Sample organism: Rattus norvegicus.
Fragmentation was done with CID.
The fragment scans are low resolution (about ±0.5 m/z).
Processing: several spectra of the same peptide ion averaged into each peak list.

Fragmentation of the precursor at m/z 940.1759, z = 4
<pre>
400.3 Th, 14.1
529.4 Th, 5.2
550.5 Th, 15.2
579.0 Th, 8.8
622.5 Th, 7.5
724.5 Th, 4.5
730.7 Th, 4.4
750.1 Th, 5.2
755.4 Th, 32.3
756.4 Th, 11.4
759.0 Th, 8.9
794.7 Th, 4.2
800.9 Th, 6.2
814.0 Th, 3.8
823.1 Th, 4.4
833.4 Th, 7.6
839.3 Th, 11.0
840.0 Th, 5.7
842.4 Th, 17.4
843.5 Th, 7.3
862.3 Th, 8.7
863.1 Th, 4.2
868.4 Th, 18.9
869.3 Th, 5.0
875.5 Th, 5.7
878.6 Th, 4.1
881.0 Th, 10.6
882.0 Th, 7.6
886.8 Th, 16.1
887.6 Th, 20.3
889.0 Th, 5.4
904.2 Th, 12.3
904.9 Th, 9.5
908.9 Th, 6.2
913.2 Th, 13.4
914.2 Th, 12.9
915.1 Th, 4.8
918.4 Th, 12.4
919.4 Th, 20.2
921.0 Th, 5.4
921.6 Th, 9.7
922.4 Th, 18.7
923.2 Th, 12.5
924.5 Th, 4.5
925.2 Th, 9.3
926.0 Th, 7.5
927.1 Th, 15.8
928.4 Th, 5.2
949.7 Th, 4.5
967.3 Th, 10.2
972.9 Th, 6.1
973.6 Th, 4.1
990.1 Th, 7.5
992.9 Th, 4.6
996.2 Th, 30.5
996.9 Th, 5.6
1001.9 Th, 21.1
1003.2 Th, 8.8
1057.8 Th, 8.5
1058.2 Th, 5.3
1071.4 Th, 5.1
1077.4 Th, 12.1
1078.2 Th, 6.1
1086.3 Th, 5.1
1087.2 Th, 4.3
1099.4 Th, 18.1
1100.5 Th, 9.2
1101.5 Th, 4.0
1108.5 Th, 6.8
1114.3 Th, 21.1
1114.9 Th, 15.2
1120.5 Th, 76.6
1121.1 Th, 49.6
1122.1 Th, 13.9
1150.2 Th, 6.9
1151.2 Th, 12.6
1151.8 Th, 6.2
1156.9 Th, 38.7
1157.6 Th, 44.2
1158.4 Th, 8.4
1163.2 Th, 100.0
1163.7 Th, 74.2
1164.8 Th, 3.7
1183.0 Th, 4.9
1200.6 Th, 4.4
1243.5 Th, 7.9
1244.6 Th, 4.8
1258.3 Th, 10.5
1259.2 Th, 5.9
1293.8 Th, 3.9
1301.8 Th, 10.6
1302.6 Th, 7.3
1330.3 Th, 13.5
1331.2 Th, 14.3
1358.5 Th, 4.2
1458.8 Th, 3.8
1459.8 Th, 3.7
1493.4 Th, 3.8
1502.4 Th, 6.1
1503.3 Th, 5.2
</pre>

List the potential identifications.
GHAELVC[+57.0215]LSGPHPVTEAAASEGAGTDSGPC[+57.0215]SPEEQPR, almost certain, 99%

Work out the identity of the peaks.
[(400.3, "y3"), (529.4, "y4"), (755.4, "y6"), (842.4, "y7"), (1099.4, "y9"), (550.5, "y9++"), (579.0, "y10++"), (1243.5, "y11"), (1358.5, "y12"), (759.0, "y14++"), (887.6, "y17++"), (967.3, "b9"), (1057.8, "b21++"), (1150.2, "b24++"), (1200.6, "b25++"), (1258.3, "b26++"), (839.3, "b26+++"), (1301.8, "b27++"), (868.4, "b27+++"), (1330.3, "b28++"), (1458.8, "b30++"), (1502.4, "b31++"), (1120.5, "b34+++"), (1163.2, "b35+++"), (862.3, "b8-H2O or b27-H2O+++"), (1001.9, "y20++ or b31+++"), (1077.4, "b33+++ or b22-H2O++"), (756.4, "y6 isotope"), (843.5, "y7 isotope"), (1100.5, "y9 isotope"), (1244.6, "y11 isotope")]

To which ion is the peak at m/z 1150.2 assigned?
m/z: 1150.2 | Ion: b24++ | Description: the first 24 residues (GHAELVCLSGPHPVTEAAASEGAG), charge 2+